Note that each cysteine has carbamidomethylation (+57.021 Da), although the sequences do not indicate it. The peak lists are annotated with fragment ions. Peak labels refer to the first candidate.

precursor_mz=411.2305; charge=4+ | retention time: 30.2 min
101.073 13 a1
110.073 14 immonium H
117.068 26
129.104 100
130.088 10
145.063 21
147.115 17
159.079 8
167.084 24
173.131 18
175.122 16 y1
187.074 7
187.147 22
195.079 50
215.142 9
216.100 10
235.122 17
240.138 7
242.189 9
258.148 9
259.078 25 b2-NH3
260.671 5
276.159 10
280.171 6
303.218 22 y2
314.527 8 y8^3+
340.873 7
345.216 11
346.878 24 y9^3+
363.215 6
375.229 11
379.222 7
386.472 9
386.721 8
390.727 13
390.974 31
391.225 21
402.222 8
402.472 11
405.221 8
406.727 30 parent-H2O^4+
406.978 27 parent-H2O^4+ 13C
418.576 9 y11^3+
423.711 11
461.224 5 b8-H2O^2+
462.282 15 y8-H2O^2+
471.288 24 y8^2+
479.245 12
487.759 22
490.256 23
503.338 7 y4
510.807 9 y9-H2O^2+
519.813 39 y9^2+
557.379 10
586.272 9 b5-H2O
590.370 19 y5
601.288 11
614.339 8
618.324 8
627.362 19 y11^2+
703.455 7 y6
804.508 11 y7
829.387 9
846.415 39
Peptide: QM[+15.9949]ITNPHTISSIKR, almost certain, 99%
Elemental formula: C69H120N22O22S
Monoisotopic mass: 1640.8668 Da
Precursor error: +15.8 ppm
Explained intensity: 34%
Backbone bonds with an ion: 9 of 13
From protein: Chaperone protein DnaK (dnaK, A0A1D2KP24)
Taxon: Brochothrix thermosphacta

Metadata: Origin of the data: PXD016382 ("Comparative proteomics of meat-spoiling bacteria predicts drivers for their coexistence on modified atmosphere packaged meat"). Conditions of this sample: material: bacterial cells; medium: meat simulation medium; time: exponential growth phase. Proteins were proteolysed with trypsin. Fragment spectra were generated by HCD and measured on Q Exactive HF-X.